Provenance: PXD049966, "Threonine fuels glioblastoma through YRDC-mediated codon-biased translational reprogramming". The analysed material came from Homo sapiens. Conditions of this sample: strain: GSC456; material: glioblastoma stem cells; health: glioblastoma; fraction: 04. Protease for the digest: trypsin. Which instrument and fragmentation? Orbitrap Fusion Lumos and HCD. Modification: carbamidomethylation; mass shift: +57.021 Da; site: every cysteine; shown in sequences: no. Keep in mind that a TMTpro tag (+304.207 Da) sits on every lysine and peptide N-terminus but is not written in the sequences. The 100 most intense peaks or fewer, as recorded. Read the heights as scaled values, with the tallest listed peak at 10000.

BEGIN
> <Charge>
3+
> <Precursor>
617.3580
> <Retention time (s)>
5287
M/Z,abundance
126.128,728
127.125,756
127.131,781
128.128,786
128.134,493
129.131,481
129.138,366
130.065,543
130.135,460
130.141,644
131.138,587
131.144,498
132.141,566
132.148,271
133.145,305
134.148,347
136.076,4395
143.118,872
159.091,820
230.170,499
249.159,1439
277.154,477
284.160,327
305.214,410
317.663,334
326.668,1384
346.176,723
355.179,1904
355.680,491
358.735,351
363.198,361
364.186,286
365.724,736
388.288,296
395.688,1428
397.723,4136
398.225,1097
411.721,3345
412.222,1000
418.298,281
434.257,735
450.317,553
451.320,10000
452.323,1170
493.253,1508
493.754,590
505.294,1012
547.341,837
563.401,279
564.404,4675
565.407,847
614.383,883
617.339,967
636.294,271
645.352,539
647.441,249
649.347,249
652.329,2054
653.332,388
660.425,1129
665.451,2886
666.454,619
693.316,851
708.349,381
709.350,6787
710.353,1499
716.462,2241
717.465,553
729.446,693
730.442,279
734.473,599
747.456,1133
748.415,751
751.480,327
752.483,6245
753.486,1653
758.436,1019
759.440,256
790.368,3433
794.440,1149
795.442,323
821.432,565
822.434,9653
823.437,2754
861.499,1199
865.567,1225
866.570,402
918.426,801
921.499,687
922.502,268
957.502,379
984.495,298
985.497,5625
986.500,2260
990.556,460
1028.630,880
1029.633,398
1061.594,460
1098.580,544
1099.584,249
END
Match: EAM[Oxidation]GIYISTLK
Confidence: 0.99
Mods: oxidation on M3; Molecular formula: C71[13C]14H142N14[15N]4O24S; Calculated mass: 1849.0516 Da; Precursor error: +0.3 ppm; Intensity explained: 67%; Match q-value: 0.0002; Protein's organism: Homo sapiens; Precursor neutral mass: 1849.052 Da; Residues whose order the peaks leave open: none
Explained peaks:
| m/z | ion |
|---|---|
| 126.128 | reporter ion |
| 127.125 | reporter ion |
| 127.131 | reporter ion |
| 128.128 | reporter ion |
| 128.134 | reporter ion |
| 129.131 | reporter ion |
| 129.138 | reporter ion |
| 130.135 | reporter ion |
| 130.141 | reporter ion |
| 131.138 | reporter ion |
| 131.144 | reporter ion |
| 132.141 | reporter ion |
| 132.148 | reporter ion |
| 133.145 | reporter ion |
| 134.148 | reporter ion |
| 136.076 | imm. Y |
| 249.159 | internal-IY-CO |
| 277.154 | internal-IY |
| 305.214 | whole tag |
| 346.176 | internal-YIS-H2O |
| 364.186 | internal-YIS |
| 434.257 | b1 |
| 451.320 | y1 |
| 452.323 | y1 iso1 |
| 505.294 | b2 |
| 564.404 | y2 |
| 565.407 | y2 iso1 |
| 645.352 | b4-CH4SO |
| 647.441 | y3-H2O |
| 652.329 | b3 |
| 653.332 | b3 iso1 |
| 665.451 | y3 |
| 666.454 | y3 iso1 |
| 709.350 | b4 |
| 710.353 | b4 iso1 |
| 734.473 | y4-H2O |
| 752.483 | y4 |
| 753.486 | y4 iso1 |
| 758.436 | b5-CH4SO |
| 759.440 | b5-CH4SO iso1 |
| 794.440 | a5 |
| 795.442 | a5 iso1 |
| 822.434 | b5 |
| 823.437 | b5 iso1 |
| 865.567 | y5 |
| 866.570 | y5 iso1 |
| 921.499 | b6-CH4SO |
| 922.502 | b6-CH4SO iso1 |
| 957.502 | a6 |
| 985.497 | b6 |
| 986.500 | b6 iso1 |
| 1028.630 | y6 |
| 1029.633 | y6 iso1 |
| 1098.580 | b7 |
| 1099.584 | b7 iso1 |